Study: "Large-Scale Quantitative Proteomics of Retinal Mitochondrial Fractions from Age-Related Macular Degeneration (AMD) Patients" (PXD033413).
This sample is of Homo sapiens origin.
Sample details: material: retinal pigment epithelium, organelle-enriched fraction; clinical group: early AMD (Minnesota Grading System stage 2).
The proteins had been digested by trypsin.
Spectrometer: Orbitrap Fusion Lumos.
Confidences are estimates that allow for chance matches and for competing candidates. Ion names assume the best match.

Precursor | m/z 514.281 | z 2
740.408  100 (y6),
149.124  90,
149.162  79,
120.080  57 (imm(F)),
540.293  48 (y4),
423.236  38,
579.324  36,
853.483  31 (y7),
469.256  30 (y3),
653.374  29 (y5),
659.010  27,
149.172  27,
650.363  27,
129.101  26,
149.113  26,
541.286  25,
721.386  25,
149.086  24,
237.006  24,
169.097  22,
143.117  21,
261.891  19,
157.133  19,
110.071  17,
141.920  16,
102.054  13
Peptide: SSLSLAFFR [very high, 99%]
Modifications: none
Protein: ATP-binding cassette sub-family C member 9 (ABCC9, O60706)